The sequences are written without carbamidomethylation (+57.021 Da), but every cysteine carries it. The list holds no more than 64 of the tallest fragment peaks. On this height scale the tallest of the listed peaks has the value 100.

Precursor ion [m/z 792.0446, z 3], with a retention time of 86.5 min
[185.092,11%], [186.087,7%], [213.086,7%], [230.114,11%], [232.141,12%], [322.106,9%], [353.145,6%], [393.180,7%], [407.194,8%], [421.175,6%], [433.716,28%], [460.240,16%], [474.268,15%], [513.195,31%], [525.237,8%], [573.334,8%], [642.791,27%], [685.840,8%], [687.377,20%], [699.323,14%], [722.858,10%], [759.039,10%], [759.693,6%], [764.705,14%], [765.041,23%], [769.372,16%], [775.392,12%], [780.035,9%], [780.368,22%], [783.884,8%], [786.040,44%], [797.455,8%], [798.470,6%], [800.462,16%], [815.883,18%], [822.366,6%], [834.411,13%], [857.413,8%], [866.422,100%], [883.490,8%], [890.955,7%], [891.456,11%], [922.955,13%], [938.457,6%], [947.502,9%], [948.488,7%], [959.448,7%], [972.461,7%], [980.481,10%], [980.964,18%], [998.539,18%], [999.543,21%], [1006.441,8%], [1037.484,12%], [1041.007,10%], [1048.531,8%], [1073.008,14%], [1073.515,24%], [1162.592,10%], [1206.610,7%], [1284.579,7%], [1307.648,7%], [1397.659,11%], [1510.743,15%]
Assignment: QTANDLTGEHTCVM(+15.99)LNVLEGR [99%]
Elemental formula: C96H160N30O36S2; Calculated mass: 2373.1053 Da; Bonds covered: 15 of 20; Protein match: RNA cytidine acetyltransferase (KRE33, P53914); Measured neutral mass: 2373.112 Da; Stretches of unproven order: Q1-T2, G8-E9, C12-V13, L18-E19, G20-R21
Fragment annotation: y2 = 232.141 | y4 = 474.268 | y5 = 573.334 | y6 = 687.377 | y7 = 800.462 | y8 = 947.502 | y10 = 1206.610 | y11 = 1307.648 | y12++ = 722.858 | y14++ = 815.883 | y15++ = 866.422 | y16++ = 922.955 | y17++ = 980.481 | y18++ = 1037.484 | y19++ = 1073.008 | b2 = 230.114 | y15-CH4SO++ = 834.411 | y15-H2O++ = 857.413 | y16-CH4SO++ = 890.955 | y19-CH4SO++ = 1041.007 | b2-NH3 = 213.086 | b5-NH3 = 513.195 | b10-H2O++ = 525.237 | p-H2O+++ = 786.040 | int(AN) = 186.087 | y16-CH4SO++ isotope = 891.456 | y19++ isotope = 1073.515
Probable co-eluting peptide: APDFKPPSADEELIPPPDPESK [z=3] - y4 = 460.240 | y7 = 769.372 | b12 = 1284.579 | b13 = 1397.659 | b14 = 1510.743

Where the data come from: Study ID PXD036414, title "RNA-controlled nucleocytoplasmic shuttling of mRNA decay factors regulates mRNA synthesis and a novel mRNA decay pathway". Material from Saccharomyces cerevisiae was analysed. Sample details: treatment: anti-FLAG pull-down (bait Xrn1-FLAG); extract: SDS-PAGE in-gel tryptic digest. Proteins were subjected to digestion with trypsin. Instrument: Q Exactive, HCD.